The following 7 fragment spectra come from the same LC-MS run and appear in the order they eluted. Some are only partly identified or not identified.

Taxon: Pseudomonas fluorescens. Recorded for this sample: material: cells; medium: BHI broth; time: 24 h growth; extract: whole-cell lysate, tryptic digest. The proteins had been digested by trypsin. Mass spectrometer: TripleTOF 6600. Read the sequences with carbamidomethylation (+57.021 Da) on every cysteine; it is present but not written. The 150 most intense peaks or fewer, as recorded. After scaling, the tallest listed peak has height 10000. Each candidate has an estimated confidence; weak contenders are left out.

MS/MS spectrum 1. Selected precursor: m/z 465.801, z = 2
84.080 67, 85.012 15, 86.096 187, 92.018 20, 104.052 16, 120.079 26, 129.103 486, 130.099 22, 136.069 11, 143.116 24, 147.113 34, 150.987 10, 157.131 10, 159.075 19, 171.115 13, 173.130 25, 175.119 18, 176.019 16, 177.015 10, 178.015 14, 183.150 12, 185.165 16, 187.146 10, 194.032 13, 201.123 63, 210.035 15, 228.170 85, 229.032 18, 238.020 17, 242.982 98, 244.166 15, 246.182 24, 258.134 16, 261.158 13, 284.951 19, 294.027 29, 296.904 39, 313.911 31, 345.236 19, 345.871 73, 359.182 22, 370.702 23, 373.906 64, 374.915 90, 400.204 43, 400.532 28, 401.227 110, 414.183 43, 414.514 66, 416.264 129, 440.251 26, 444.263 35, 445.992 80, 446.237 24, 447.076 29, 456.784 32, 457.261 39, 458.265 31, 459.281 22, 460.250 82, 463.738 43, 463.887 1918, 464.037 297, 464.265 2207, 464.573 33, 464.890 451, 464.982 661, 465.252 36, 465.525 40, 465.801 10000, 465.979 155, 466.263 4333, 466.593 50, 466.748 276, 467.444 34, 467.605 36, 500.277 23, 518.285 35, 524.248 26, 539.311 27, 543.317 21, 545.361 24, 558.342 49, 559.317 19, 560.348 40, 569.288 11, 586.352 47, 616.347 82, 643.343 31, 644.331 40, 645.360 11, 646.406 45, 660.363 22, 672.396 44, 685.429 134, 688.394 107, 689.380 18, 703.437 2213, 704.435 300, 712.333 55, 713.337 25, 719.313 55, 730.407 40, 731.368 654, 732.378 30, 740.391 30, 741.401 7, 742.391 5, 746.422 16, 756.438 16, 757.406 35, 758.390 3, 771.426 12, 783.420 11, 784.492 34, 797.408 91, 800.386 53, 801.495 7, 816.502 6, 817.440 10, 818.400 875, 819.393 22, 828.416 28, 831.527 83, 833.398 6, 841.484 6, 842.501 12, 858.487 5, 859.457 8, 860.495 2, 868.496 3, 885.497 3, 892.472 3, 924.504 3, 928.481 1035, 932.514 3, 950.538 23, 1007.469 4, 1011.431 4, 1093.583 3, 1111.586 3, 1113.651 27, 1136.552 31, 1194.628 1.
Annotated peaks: y1 +K (147.113), y2 +V (246.182), y5 +SLV (545.361), y6 +T (646.406), y7 +G (703.437), y8 +K (831.527), y8^2+ (416.264), b2 +VK (228.170), b6 (586.352), b7 +V (685.429), b8 +V (784.492), y1-H2O (129.103), prec^2+ (465.801), immonium K-NH3 (84.080), immonium L/I (86.096), y7 M+1 (704.435)
Top candidate: VKGTSLVVK - firm
PTMs: none | Formula: C42H79N11O12 | Cleavages seen: 7 of 8 | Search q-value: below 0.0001

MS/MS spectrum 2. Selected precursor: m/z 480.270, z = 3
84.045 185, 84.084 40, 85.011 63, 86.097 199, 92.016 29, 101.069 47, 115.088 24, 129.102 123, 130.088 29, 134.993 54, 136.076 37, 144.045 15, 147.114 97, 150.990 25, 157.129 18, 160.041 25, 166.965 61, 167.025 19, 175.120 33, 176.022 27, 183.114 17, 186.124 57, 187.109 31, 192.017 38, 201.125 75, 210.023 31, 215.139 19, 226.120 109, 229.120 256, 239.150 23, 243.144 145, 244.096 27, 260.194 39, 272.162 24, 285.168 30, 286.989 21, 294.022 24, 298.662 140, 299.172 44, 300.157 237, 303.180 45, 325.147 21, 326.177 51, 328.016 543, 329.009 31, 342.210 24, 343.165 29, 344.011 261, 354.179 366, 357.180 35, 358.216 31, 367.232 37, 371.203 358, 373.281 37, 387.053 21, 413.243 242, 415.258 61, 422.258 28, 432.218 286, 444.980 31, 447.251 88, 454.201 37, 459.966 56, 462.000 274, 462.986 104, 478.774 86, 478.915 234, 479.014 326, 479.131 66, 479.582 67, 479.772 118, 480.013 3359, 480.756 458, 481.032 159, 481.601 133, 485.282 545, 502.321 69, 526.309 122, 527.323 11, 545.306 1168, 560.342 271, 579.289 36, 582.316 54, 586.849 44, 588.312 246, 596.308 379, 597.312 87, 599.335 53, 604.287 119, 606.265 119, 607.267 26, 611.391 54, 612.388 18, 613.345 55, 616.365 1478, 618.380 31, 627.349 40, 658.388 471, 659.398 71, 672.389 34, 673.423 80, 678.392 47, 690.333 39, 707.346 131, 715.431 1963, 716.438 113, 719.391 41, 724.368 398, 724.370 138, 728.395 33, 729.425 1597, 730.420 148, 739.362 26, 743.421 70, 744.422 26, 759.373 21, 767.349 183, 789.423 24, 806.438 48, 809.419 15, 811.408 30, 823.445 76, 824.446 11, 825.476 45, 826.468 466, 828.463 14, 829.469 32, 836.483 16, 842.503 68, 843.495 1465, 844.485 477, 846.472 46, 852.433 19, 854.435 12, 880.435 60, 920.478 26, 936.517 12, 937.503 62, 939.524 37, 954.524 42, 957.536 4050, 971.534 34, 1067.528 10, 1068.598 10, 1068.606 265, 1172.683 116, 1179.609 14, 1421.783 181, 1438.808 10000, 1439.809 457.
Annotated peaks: y1 +K (147.114), y2 +L (260.194), y3 +L (373.281), y4 +E (502.321), y5 +N (616.365), y6 +V (715.431), y6^2+ (358.216), y7 +Q (843.495), y7^2+ (422.258), y8 +Q (971.534), y9 +P (1068.606), y11^2+ +AN (627.349), b2 +GK (186.124), b4 +AN (371.203), b6 +PQ (596.308), b6^2+ (298.662), b7 +Q (724.370), b8 +V (823.445), b11 +NEL (1179.609), y1-H2O (129.102), y1-NH3 (130.088), y5-NH3 (599.335), y7-H2O (825.476), y7-NH3 (826.468), y7-H2O^2+ (413.243), y8-NH3 (954.524), b3-H2O (239.150), b4-NH3 (354.179), b5-NH3^2+ (226.120), b6-NH3 (579.289), b7-NH3 (707.346), prec (1438.808), immonium E-H2O (84.045), immonium L/I (86.097), immonium Q (101.069), b6 M+1 (597.312), y6 M+1 (716.438), b8 M+1 (824.446), prec M+1 (1439.809)
Top candidate: GKANPQQVNELLK - good
PTMs: none | Formula: C62H107N19O20 | Cleavages seen: 10 of 12 | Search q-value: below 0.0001

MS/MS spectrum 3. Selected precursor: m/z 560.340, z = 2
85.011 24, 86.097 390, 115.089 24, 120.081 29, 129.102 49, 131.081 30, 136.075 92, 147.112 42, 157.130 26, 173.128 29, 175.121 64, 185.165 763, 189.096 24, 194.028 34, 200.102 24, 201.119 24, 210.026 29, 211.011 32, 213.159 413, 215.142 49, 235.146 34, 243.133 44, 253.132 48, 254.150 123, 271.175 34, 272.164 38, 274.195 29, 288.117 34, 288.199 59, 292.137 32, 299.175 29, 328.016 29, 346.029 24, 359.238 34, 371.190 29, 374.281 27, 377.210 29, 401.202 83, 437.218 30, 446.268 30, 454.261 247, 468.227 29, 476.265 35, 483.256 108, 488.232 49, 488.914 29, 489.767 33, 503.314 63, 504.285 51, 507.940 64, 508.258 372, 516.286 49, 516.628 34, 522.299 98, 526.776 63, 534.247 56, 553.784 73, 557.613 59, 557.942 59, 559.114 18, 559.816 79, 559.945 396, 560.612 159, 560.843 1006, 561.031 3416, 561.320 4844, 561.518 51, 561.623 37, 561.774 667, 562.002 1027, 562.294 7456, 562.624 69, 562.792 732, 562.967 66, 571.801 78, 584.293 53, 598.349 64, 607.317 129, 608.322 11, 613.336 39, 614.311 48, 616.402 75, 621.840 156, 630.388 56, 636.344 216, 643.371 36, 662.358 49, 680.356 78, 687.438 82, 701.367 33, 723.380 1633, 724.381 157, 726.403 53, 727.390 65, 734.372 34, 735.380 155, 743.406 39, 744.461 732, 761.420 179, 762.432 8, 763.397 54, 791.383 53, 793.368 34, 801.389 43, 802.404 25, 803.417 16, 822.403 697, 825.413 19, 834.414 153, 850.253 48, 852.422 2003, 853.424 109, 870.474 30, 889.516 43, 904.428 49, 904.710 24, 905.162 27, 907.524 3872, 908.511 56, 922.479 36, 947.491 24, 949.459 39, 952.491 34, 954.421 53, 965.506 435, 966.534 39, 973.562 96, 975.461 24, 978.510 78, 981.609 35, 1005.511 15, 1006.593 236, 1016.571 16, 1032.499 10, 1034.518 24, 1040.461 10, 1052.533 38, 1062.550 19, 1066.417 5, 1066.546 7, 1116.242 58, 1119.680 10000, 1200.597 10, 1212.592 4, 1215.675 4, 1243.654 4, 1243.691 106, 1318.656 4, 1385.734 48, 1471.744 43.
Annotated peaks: y1 +K (147.112), y4 +EKV (503.314), y5 +L (616.402), y6 +A (687.438), y7 +G (744.461), y8 +Y (907.524), y8^2+ (454.261), y9 +V (1006.593), b2 +IV (213.159), b5 +YGA (504.285), b9 (973.562), y1-H2O (129.102), y8-H2O (889.516), a2 (185.165), prec (1119.680), internal GALE (371.190), immonium L/I (86.097), immonium Y (136.075)
Top candidate: IVYGALEKVK - good
PTMs: none | Formula: C53H90N12O14 | Cleavages seen: 7 of 9 | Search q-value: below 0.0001

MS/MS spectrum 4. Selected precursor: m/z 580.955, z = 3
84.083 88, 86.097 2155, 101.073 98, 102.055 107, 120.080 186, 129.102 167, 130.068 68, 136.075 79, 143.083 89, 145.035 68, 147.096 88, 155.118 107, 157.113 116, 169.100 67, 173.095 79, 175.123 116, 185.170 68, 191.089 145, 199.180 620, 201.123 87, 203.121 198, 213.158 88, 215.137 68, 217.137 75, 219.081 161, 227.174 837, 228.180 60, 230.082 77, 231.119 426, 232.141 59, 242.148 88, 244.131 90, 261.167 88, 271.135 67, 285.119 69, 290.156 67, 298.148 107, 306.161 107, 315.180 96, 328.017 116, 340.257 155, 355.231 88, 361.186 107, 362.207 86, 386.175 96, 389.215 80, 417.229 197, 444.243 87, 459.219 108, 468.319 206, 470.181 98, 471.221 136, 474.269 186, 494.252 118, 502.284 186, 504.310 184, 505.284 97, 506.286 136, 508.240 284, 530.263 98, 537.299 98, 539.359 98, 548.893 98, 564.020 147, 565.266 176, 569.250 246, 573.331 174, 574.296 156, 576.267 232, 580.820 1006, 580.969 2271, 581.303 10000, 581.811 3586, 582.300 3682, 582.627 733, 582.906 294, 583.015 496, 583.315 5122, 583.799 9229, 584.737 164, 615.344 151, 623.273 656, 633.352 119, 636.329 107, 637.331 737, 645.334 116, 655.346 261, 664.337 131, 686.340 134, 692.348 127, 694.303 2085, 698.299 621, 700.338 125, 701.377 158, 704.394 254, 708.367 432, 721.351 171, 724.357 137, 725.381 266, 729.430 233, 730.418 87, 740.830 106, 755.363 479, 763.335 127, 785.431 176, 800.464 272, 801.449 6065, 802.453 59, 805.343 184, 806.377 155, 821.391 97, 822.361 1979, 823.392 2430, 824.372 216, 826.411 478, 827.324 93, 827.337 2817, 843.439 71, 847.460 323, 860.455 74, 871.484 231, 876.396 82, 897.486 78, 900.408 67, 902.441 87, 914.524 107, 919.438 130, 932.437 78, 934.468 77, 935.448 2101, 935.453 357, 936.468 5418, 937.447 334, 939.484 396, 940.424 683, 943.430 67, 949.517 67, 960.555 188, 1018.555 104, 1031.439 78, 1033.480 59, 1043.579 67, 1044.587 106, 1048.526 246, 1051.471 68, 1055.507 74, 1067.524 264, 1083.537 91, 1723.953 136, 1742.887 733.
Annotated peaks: y4 (504.310), y5 +E (633.352), y6 +A (704.394), y7 +P (801.449), y8 +L (914.524), y9 +E (1043.579), b4 (470.181), b5 +V (569.250), b6 +E (698.299), b7 +E (827.337), b8 +L (940.424), y1-H2O (129.102), y5-H2O (615.344), b7-CH4SO (763.335), internal PAEPFL (655.346), immonium L/I (86.097), immonium E (102.055), immonium F (120.080), y7 M+1 (802.453)
Top candidate: HM[+15.9949]ANVEELPAEPFLK - firm
PTMs: oxidation on M2 | Formula: C78H121N19O24S | Cleavages seen: 8 of 14 | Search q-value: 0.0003

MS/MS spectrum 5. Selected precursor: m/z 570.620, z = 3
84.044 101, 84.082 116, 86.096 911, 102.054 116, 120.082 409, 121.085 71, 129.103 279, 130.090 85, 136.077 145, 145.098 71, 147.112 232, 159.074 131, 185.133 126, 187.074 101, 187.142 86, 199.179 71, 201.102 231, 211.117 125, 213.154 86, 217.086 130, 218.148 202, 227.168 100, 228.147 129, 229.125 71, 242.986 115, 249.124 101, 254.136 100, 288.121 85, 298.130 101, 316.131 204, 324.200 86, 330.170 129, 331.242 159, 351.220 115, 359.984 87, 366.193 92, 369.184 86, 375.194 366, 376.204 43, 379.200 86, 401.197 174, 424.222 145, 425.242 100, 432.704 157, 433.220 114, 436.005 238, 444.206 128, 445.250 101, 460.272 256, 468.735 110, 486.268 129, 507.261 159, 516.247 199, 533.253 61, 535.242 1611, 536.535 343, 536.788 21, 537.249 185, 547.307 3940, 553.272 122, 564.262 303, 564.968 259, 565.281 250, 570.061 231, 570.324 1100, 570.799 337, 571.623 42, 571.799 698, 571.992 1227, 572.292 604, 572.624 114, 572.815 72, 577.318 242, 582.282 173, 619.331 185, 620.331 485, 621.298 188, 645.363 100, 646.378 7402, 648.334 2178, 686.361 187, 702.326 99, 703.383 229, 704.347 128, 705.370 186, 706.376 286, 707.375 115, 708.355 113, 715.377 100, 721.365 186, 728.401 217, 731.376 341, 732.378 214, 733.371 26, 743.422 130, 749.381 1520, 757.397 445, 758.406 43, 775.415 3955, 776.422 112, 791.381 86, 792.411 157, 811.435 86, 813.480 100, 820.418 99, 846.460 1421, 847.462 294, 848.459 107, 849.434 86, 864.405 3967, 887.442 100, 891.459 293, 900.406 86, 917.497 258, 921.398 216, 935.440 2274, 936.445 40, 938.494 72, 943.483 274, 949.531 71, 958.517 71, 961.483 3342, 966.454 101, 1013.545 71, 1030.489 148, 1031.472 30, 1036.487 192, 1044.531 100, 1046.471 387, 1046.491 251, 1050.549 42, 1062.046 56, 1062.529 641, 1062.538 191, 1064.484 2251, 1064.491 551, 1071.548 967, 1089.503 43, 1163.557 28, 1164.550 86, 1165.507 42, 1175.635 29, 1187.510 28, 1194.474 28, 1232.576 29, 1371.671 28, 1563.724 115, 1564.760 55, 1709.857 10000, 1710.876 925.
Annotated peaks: y1 +K (147.112), y2 +A (218.148), y4 +EL (460.272), y5 +S (547.307), y6 +V (646.378), y7 +E (775.415), y8 +A (846.460), y9 +D (961.483), y10 +T (1062.529), y11 +L (1175.635), b2 +AR (228.147), b4 +FC (535.242), b5 +L (648.334), b6 +T (749.381), b6^2+ (375.194), b7 +D (864.405), b7^2+ (432.704), b8 +A (935.440), b9 +E (1064.484), b10 +V (1163.557), b10^2+ (582.282), b14 (1563.724), y1-H2O (129.103), y7-H2O (757.397), y7-H2O^2+ (379.200), y9-H2O (943.483), y10-H2O (1044.531), b2-NH3 (211.117), b6-H2O (731.376), b6-H2O^2+ (366.193), b9-H2O (1046.471), b11-H2O (1232.576), a5 (620.331), a9 (1036.487), prec (1709.857), internal TDA (288.121), immonium E-H2O (84.044), immonium K-NH3 (84.082), immonium L/I (86.096), immonium E (102.054), immonium F (120.082), immonium F M+1 (121.085), b6-H2O M+1 (732.378), y7-H2O M+1 (758.406), y7 M+1 (776.422), y8 M+1 (847.462), y8 M+2 (848.459), b8 M+1 (936.445)
Top candidate: ARFCLTDAEVSELAK - firm
PTMs: only the fixed ones | Formula: C73H120N20O25S | Cleavages seen: 11 of 14 | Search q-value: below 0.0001

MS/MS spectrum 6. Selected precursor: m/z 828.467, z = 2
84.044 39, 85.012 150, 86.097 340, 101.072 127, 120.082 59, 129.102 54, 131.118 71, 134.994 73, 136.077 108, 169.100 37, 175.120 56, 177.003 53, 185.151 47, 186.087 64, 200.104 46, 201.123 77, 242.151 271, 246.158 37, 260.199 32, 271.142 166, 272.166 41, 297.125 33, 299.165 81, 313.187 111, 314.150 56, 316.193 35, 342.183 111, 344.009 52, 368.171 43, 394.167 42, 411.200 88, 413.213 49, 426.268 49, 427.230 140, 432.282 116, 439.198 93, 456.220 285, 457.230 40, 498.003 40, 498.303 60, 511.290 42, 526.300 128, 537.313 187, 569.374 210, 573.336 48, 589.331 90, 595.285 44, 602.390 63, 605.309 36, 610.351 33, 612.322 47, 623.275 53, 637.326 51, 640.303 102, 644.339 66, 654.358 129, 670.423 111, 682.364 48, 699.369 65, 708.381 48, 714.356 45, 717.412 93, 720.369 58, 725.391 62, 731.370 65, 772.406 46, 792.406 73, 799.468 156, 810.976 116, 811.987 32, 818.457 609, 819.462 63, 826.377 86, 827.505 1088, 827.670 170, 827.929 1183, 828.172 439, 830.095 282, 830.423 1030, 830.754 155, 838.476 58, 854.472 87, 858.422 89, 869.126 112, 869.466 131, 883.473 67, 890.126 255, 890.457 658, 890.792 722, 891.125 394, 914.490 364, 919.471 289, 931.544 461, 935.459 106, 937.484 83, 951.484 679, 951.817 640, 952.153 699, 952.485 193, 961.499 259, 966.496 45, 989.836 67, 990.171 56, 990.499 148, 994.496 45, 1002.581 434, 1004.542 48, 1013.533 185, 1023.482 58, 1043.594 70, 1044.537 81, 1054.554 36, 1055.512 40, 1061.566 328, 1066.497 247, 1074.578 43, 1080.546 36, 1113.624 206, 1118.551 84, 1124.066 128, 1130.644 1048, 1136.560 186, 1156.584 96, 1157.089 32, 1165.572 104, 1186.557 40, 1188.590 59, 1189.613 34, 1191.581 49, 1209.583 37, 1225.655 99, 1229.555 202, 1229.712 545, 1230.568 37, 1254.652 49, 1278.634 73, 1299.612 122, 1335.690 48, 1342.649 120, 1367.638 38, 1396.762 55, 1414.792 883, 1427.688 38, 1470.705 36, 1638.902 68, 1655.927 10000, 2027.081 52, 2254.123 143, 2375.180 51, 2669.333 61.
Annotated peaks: y2 +LK (260.199), y4 +AT (432.282), y6 +AV (602.390), y7 +D (717.412), y8 +T (818.457), y9 +L (931.544), y10 +A (1002.581), y11 +Q (1130.644), y12 +V (1229.712), y14 +GQ (1414.792), b2 +LQ (242.151), b4 +GQ (427.230), b5 +V (526.300), b6 +Q (654.358), b7 +A (725.391), b8 +L (838.476), b10 +TD (1054.554), y1-H2O (129.102), y11-NH3 (1113.624), b6-NH3 (637.326), a5 (498.303), prec (1655.927), internal QAL (313.187), internal QGQV (413.213), immonium Q-NH3 (84.044), immonium L/I (86.097), immonium Q (101.072), y8 M+1 (819.462)
Top candidate: LQGQVQALTDAVATLK - good
PTMs: none | Formula: C72H126N20O24 | Cleavages seen: 10 of 15 | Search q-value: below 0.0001

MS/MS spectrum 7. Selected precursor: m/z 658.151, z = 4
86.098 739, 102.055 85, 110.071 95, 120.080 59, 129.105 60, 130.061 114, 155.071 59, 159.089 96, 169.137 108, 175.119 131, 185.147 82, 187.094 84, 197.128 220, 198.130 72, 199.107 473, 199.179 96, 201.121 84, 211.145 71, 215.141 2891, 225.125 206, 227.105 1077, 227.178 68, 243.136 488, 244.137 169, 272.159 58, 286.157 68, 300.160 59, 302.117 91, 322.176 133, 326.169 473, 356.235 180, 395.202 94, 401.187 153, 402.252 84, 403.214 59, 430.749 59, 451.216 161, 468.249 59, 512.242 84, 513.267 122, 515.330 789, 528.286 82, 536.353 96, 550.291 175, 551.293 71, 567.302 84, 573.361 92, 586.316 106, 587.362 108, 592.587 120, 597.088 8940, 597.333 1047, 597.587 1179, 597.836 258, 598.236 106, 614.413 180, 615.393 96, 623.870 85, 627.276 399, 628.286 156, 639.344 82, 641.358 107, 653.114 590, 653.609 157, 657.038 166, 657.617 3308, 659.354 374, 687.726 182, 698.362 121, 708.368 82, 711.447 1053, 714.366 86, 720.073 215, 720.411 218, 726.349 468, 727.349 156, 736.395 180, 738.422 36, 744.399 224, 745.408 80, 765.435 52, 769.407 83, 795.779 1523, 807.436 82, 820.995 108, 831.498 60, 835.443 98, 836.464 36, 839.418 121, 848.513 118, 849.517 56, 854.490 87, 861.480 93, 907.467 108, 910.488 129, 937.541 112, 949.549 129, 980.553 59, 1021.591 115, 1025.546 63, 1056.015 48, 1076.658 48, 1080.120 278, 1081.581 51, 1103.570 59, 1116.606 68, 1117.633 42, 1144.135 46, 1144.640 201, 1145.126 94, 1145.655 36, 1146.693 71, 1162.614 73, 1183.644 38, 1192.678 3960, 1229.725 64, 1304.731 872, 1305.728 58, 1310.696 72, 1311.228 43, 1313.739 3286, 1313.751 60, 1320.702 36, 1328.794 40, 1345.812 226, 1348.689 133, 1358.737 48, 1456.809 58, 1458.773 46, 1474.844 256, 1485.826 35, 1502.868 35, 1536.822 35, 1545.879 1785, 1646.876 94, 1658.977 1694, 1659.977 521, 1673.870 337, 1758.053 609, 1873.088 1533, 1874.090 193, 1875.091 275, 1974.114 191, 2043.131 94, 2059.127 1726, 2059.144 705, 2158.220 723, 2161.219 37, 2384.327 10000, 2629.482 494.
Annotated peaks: y1 +R (175.119), y4 +LQV (515.330), y7 +GDG (744.399), y8 +Y (907.467), b2 +LI (227.178), a2 (199.179), immonium L/I (86.098), y7 M+1 (745.408)
Top candidate: LIPLVILNALAGKPLPVYGDGLQVR - tentative